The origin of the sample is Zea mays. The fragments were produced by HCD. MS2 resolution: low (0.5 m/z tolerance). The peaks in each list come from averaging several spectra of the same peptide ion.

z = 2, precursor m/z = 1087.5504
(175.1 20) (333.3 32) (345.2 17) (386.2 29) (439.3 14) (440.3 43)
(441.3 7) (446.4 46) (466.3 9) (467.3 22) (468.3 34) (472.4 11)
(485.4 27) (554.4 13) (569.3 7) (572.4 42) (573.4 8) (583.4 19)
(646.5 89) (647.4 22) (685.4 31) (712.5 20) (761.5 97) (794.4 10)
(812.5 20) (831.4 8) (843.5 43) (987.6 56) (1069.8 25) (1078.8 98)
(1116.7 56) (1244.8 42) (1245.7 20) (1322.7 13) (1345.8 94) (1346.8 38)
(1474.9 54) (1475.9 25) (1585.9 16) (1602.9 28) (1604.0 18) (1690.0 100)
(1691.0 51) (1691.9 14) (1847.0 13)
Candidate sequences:
* QVTGVSQETQELIDAELSAR (confidence 99%)
Mods: none
Matched intensity: 80%
Peak annotations:
(175.1 20)(y1) (333.3 32)(y3) (345.2 17)(n/a) (386.2 29)(b4) (439.3 14)(n/a) (440.3 43)(n/a)
(441.3 7)(n/a) (446.4 46)(y4) (466.3 9)(n/a) (467.3 22)(b5-H2O) (468.3 34)(b5-NH3) (472.4 11)(n/a)
(485.4 27)(b5) (554.4 13)(b6-H2O) (569.3 7)(n/a) (572.4 42)(b6) (573.4 8)(b6 iso1) (583.4 19)(n/a)
(646.5 89)(y6) (647.4 22)(y6 iso1) (685.4 31)(n/a) (712.5 20)(n/a) (761.5 97)(y7) (794.4 10)(n/a)
(812.5 20)(b8-NH3) (831.4 8)(n/a) (843.5 43)(n/a) (987.6 56)(y9) (1069.8 25)(n/a) (1078.8 98)(precursor-H2O^2)
(1116.7 56)(y10) (1244.8 42)(y11) (1245.7 20)(y11 iso1) (1322.7 13)(n/a) (1345.8 94)(y12) (1346.8 38)(y12 iso1)
(1474.9 54)(y13) (1475.9 25)(y13 iso1) (1585.9 16)(y14-NH3) (1602.9 28)(y14) (1604.0 18)(y14 iso1) (1690.0 100)(y15)
(1691.0 51)(y15 iso1) (1691.9 14)(n/a) (1847.0 13)(n/a)